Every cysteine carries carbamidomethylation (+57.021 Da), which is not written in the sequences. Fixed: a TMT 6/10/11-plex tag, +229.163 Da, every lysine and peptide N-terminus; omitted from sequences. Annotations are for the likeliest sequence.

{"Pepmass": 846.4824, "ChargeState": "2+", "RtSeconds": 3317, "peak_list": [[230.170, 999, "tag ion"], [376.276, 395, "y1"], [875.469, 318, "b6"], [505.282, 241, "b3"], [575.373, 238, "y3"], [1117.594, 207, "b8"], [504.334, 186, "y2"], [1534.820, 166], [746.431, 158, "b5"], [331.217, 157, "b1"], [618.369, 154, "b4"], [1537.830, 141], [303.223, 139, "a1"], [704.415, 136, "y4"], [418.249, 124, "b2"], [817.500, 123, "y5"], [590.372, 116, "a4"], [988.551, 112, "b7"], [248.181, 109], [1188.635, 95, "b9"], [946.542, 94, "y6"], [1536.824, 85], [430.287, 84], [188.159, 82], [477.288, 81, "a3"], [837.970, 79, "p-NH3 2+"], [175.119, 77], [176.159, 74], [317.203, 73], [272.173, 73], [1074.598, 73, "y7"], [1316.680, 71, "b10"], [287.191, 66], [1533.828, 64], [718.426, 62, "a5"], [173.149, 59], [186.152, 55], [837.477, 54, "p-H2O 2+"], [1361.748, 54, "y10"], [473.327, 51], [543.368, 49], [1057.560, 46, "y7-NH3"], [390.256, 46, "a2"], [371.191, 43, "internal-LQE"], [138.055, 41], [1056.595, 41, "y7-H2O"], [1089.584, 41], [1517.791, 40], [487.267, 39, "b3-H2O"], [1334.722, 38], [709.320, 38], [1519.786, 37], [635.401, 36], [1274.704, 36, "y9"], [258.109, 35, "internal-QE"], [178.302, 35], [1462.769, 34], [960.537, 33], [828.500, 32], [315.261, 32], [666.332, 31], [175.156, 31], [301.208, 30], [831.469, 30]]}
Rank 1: TSSLQELEAQK
Chance of being right: 99%
Other candidates: none close
Elemental formula: C67[13C]8H128N16[15N]2O25; Monoisotopic mass: 1690.9507 Da; Mass error: -0.3 ppm; Matched intensity: 72%; Neutral mass: 1690.950 Da; Cleavage: one end was not made by the enzyme; Order not shown by the fragments: none

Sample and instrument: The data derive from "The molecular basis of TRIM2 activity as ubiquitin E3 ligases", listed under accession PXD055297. The study's record names Homo sapiens and Mus musculus. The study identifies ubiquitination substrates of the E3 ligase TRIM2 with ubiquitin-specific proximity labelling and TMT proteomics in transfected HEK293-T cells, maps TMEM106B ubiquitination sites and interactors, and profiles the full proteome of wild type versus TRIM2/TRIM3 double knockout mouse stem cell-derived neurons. The digesting enzyme was trypsin. The method of fragmentation was HCD.